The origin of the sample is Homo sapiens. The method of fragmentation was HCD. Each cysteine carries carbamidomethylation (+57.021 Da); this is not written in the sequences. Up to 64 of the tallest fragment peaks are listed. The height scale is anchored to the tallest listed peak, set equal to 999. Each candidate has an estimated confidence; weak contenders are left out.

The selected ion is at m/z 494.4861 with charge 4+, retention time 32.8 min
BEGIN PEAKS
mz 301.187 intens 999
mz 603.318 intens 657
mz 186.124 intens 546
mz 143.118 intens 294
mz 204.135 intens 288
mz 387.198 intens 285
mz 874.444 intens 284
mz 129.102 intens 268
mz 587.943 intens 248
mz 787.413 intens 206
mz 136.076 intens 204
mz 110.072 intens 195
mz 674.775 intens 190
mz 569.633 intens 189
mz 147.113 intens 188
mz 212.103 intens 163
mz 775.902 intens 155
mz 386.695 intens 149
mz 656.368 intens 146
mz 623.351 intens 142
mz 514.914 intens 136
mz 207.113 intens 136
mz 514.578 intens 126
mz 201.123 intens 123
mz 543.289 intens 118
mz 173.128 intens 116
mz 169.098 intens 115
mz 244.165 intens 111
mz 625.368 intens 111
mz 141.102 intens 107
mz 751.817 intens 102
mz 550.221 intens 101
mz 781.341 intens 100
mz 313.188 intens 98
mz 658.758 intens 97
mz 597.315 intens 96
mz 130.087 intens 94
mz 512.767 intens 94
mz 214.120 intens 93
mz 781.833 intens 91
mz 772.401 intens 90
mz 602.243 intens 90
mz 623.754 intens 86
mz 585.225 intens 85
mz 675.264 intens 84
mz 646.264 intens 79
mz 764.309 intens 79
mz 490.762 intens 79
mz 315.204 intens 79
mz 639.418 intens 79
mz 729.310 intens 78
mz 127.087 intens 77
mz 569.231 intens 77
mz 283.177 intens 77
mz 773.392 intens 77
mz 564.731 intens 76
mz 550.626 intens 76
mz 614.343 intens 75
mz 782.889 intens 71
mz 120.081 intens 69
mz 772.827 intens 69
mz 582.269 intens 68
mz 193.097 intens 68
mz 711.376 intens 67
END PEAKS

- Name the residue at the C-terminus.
  K, that is, lysine.

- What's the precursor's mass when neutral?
  Result 1973.915 Da; calc: (m/z − 1.00728) × 4.

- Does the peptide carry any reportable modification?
  No modifications to list.

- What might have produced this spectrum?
  NVGYHNEHHDFPNIPGK
Confidence: secure
Other possibilities: none found

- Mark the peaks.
  110.072 is imm H; 120.081 is imm F; 129.102 is y1-18; 130.087 is y1-17; 136.076 is imm Y; 147.113 is y1; 186.124 is a2; 204.135 is y2; 214.120 is b2; 283.177 is y3-18; 301.187 is y3; 313.188 is y6(2+); 512.767 is y9(2+); 514.578 is y13(3+); 514.914 is y13(3+) iso1; 587.943 is y15(3+); 602.243 is b10(2+); 625.368 is y6; 772.827 is b13-17(2+); 781.341 is b13(2+)

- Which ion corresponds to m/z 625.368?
  m/z 625.368 is y6: the last 6 residues (PNIPGK), charge 1+.